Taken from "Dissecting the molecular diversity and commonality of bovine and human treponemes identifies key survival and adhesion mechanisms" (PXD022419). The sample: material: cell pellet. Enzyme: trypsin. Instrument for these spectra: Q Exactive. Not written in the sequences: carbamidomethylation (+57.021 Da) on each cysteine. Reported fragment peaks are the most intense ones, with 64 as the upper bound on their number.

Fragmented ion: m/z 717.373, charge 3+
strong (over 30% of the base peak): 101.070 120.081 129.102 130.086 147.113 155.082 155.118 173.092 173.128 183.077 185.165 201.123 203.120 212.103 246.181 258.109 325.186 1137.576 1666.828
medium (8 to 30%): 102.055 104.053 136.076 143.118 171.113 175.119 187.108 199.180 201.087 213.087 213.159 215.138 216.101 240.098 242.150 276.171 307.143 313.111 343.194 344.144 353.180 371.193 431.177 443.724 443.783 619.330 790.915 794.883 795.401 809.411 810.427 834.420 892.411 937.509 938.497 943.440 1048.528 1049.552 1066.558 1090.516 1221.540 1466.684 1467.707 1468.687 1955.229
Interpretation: EAGLLSIDDVAEKYREDVK - 0.99
Chemical formula: C93H152N24O34 | Calculated monoisotopic mass: 2149.0903 Da | Share of listed intensity explained: 40% | Bonds covered: 9 of 18 | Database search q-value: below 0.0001 | Residues the ladder does not order: E1-A2, S6-A11, Y14-D17
Peak labels:
102.06 → a1
129.10 → y1-H2O
130.09 → y1-NH3
136.08 → imm. Y
147.11 → y1
173.09 → a2
183.08 → b2-H2O
201.09 → b2
240.10 → b3-H2O
242.15 → int AGL
246.18 → y2
258.11 → b3
343.19 → y3-H2O
344.14 → int IDD
353.18 → b4-H2O
371.19 → b4
431.18 → int SIDD
809.41 → y6
937.51 → y7
938.50 → y16-NH3^2
1066.56 → y8
1666.83 → y14